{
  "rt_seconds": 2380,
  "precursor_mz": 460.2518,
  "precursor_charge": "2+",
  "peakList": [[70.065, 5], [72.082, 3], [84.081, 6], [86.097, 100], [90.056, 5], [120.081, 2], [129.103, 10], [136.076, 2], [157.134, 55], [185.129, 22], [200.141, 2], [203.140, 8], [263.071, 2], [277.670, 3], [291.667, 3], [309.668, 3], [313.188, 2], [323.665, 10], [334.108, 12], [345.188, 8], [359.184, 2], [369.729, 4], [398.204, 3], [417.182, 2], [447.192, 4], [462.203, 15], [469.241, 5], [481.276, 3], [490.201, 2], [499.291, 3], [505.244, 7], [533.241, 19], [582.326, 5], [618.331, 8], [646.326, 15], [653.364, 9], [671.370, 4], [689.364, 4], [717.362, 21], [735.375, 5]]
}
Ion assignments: 90.056 (y1+), 203.140 (y2+), 735.375 (y7+), 185.129 (b2+), 499.291 (b5+), 646.326 (b6+), 323.665 (b6++), 717.362 (b7+), 359.184 (b7++), 481.276 (b5-H2O+), 582.326 (b6-CH4SO+), 653.364 (b7-CH4SO+), 157.134 (a2+), 618.331 (a6+), 689.364 (a7+), 200.141 (internal AK), 263.071 (internal DM[+15.9949]), 334.108 (internal DM[+15.9949]A), 447.192 (internal DM[+15.9949]AL), 462.203 (internal AKDM[+15.9949]), 84.081 (Imm-K-NH3), 86.097 (Imm-L/I)
First choice: ALAKDM[+15.9949]ALA - 0.99
Monoisotopic mass: 918.4845 Da | Backbone bonds with an ion: 5 of 8 | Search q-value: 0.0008 | Species: Homo sapiens

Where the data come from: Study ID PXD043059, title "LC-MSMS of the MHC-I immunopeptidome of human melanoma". Organism of origin: Homo sapiens. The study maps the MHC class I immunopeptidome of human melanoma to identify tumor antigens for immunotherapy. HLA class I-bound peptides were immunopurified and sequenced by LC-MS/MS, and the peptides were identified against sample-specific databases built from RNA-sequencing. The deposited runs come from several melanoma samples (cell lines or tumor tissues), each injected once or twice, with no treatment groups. Experimental condition: extract: MHC class I immunoprecipitated peptides. Digestion enzyme: none used. Instrument of acquisition: orbitrap.